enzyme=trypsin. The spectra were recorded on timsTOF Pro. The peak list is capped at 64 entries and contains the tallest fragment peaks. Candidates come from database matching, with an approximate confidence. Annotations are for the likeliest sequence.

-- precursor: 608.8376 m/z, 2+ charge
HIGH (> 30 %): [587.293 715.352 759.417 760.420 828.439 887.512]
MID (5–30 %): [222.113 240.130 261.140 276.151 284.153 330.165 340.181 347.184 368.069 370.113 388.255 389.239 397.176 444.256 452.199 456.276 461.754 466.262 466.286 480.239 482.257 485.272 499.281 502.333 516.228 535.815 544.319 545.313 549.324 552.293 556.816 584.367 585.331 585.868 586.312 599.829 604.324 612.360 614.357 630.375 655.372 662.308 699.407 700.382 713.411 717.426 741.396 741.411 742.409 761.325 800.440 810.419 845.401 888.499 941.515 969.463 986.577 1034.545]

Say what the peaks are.
y2 = 276.15, b3 = 330.17, y3 = 389.24, y7 2+ = 444.26, y8-NH3 2+ = 485.27, int(KEQL) = 499.28, y4 = 502.33, y9-NH3 2+ = 535.82, y9 2+ = 544.32, b5 = 587.29, p-H2O 2+ = 599.83, y5-H2O = 612.36, y5 = 630.38, b6 = 715.35, y6-H2O = 741.41, y6-NH3 = 742.41, y6 = 759.42, a7 = 800.44, b7-H2O = 810.42, b7 = 828.44, y7 = 887.51, b8 = 941.52, y8 = 986.58

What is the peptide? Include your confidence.
(+42.01)-STVKEQLIEK 99%

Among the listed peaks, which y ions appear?
y2, y3, y4, y5, y6, y7, y8 and y9.

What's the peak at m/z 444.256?
The identity of the m/z 444.256 peak is y7 2+: the last 7 residues (KEQLIEK), charge 2+.